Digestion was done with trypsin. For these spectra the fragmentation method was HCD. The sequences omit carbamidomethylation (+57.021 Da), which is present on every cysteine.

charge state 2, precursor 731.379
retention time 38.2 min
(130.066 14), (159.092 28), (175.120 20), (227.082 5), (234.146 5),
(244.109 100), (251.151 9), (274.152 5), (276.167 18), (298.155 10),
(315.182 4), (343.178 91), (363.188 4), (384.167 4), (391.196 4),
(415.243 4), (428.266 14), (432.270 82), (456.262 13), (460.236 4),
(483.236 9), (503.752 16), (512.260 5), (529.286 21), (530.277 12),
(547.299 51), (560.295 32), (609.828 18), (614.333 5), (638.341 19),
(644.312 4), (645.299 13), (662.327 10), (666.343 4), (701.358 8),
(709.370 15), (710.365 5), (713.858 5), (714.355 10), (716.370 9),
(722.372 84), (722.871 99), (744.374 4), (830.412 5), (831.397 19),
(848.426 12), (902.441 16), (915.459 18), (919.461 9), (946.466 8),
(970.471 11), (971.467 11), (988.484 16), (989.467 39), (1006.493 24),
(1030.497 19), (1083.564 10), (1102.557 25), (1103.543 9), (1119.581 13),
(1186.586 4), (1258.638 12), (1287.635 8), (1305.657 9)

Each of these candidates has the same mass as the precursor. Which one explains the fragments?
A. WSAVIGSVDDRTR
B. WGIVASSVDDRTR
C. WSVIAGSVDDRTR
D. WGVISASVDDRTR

WGVISASVDDRTR, option D. Count the b and y ions that match: 14 for A, 19 for B, 14 for C and 23 for D.

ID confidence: 99%
Peak identities:
- 159.092: immonium W
- 175.120: y1+
- 244.109: b2+
- 276.167: y2+
- 315.182: a3+
- 343.178: b3+
- 415.243: y3-NH3+
- 428.266: a4+
- 432.270: y3+
- 456.262: b4+
- 460.236: y8++
- 503.752: y9++
- 529.286: y4-H2O+
- 530.277: y4-NH3+
- 547.299: y4+
- 560.295: y10++
- 609.828: y11++
- 614.333: b6+
- 638.341: y12++
- 645.299: y5-NH3+
- 662.327: y5+
- 701.358: b7+
- 722.372: parent-H2O++
- 722.871: parent-NH3++
- 744.374: y6-NH3+
- 830.412: y7-H2O+
- 831.397: y7-NH3+
- 848.426: y7+
- 902.441: y8-NH3+
- 915.459: b9+
- 919.461: y8+
- 988.484: y9-H2O+
- 989.467: y9-NH3+
- 1006.493: y9+
- 1030.497: b10+
- 1102.557: y10-NH3+
- 1119.581: y10+
- 1186.586: b11+
- 1258.638: y12-NH3+
- 1287.635: b12+